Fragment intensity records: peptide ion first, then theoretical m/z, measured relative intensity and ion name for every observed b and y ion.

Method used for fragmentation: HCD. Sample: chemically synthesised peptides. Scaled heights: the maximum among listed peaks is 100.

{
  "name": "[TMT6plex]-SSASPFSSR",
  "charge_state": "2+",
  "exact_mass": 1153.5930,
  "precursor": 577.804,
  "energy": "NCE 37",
  "x": [175.119, 262.151, 317.202, 349.183, 404.234, 475.271, 562.303, 593.304, 659.356, 680.336, 751.373, 806.425, 838.405, 893.457],
  "i": [35, 6, 8, 5, 11, 27, 100, 19, 3, 11, 14, 31, 28, 18],
  "label": ["y1", "y2", "b1", "y3", "b2", "b3", "b4", "y5", "b5", "y6", "y7", "b6", "y8", "b7"]
}

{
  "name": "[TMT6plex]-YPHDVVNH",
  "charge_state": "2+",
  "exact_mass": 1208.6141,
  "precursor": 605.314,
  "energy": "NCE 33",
  "x": [156.077, 270.120, 369.188, 371.690, 393.234, 421.224, 468.257, 470.758, 490.286, 527.780, 627.345, 742.372, 817.395, 841.441, 940.509, 1054.552],
  "i": [100, 76, 20, 70, 39, 65, 13, 25, 3, 31, 14, 61, 19, 46, 56, 51],
  "label": ["y1", "y2", "y3", "b4(2+)", "b1", "b5(2+)", "y4", "b6(2+)", "b2", "b7(2+)", "b3", "b4", "y7", "b5", "b6", "b7"]
}

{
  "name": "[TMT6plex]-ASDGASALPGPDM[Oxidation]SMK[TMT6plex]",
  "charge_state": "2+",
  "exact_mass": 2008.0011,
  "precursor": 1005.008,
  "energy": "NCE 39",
  "x": [301.207, 376.276, 388.239, 503.266, 507.316, 554.272, 560.288, 594.348, 631.325, 718.357, 741.384, 789.394, 902.478, 953.463, 999.531, 1056.552, 1107.538, 1268.632],
  "i": [28, 48, 15, 82, 21, 5, 18, 26, 30, 57, 7, 100, 81, 3, 3, 5, 15, 3],
  "label": ["b1", "y1", "b2", "b3", "y2", "y8(2+)", "b4", "y3", "b5", "b6", "y4", "b7", "b8", "y6", "b9", "b10", "y8", "b12"]
}

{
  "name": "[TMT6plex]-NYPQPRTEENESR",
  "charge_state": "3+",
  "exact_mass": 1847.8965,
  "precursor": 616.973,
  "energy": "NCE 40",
  "x": [175.119, 262.151, 344.213, 391.194, 493.274, 505.237, 507.276, 559.265, 604.329, 634.279, 671.821, 672.841, 729.862, 732.388, 753.353, 763.322, 794.384, 837.900, 864.369],
  "i": [52, 80, 48, 7, 12, 12, 100, 6, 8, 17, 16, 21, 21, 24, 8, 12, 18, 14, 20],
  "label": ["y1", "y2", "b1", "y3", "b6(2+)", "y4", "b2", "y9(2+)", "b3", "y5", "y11(2+)", "b9(2+)", "b10(2+)", "b4", "y12(2+)", "y6", "b11(2+)", "b12(2+)", "y7"]
}

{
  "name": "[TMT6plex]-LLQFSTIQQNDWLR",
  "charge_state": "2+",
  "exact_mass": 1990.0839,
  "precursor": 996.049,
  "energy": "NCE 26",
  "x": [175.119, 288.203, 343.254, 456.338, 474.282, 584.397, 589.309, 703.352, 704.354, 731.465, 818.497, 824.926, 831.411, 919.545, 959.469, 1032.629, 1072.553, 1160.688, 1173.601, 1260.633, 1402.789, 1407.702, 1517.816, 1535.760, 1648.844, 1703.895, 1816.979],
  "i": [30, 6, 64, 54, 100, 55, 5, 7, 2, 36, 18, 3, 14, 16, 35, 35, 12, 19, 16, 40, 6, 37, 54, 29, 28, 4, 8],
  "label": ["y1", "y2", "b1", "b2", "y3", "b3", "y4", "y5", "y11(2+)", "b4", "b5", "y13(2+)", "y6", "b6", "y7", "b7", "y8", "b8", "y9", "y10", "b10", "y11", "b11", "y12", "y13", "b12", "b13"]
}

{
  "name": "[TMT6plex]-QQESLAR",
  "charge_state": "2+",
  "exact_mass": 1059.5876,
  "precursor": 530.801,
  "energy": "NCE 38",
  "x": [175.119, 246.156, 358.229, 446.272, 486.287, 575.315, 615.330, 702.362, 703.373, 815.446, 886.483],
  "i": [100, 9, 22, 30, 17, 9, 28, 55, 40, 44, 41],
  "label": ["y1", "y2", "b1", "y4", "b2", "y5", "b3", "b4", "y6", "b5", "b6"]
}

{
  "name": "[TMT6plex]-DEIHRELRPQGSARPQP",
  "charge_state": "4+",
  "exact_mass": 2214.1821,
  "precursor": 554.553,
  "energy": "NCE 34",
  "x": [345.197, 474.240, 581.324, 603.839, 624.338],
  "i": [50, 100, 100, 50, 100],
  "label": ["b1", "b2", "y15(3+)", "y11(2+)", "y16(3+)"]
}

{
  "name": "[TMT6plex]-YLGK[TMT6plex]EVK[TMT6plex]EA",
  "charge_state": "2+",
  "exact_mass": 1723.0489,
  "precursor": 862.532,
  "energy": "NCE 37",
  "x": [393.234, 460.802, 506.318, 525.323, 563.339, 574.858, 576.355, 581.366, 609.877, 666.419, 675.424, 753.487, 818.008, 920.597, 1049.640, 1148.708, 1161.724, 1218.746, 1331.830],
  "i": [100, 5, 47, 15, 16, 10, 49, 9, 23, 48, 46, 81, 92, 24, 50, 23, 8, 50, 42],
  "label": ["b1", "b4(2+)", "b2", "b5(2+)", "b3", "b6(2+)", "y3", "y6(2+)", "y7(2+)", "y8(2+)", "y4", "b7(2+)", "b8(2+)", "b4", "b5", "b6", "y6", "y7", "y8"]
}

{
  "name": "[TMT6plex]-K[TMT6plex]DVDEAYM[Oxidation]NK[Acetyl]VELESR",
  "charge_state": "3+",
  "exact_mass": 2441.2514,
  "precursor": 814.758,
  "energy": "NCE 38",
  "x": [175.119, 262.151, 294.218, 351.731, 391.194, 401.265, 451.751, 458.779, 504.278, 523.300, 558.819, 587.428, 633.320, 640.350, 702.455, 713.868, 732.389, 770.890, 801.523, 855.942, 902.494, 916.550, 1016.537, 1045.593, 1116.630, 1163.573, 1279.693],
  "i": [18, 48, 3, 71, 8, 7, 1, 100, 24, 62, 51, 3, 24, 26, 9, 3, 25, 2, 2, 2, 9, 13, 13, 8, 9, 1, 4],
  "label": ["y1", "y2", "b1(2+)", "b2(2+)", "y3", "b3(2+)", "y7(2+)", "b4(2+)", "y4", "b5(2+)", "b6(2+)", "b1", "y5", "b7(2+)", "b2", "b8(2+)", "y6", "b9(2+)", "b3", "b10(2+)", "y7", "b4", "y8", "b5", "b6", "y9", "b7"]
}

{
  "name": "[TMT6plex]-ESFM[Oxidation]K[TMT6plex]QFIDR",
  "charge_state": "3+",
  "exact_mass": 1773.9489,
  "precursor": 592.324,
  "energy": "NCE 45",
  "x": [175.119, 290.146, 359.213, 403.230, 446.245, 518.311, 549.307, 550.298, 593.313, 678.357, 1035.615],
  "i": [100, 6, 29, 4, 28, 6, 3, 8, 19, 7, 1],
  "label": ["y1", "y2", "b1", "y3", "b2", "y6(2+)", "b5(2+)", "y4", "b3", "y5", "y6"]
}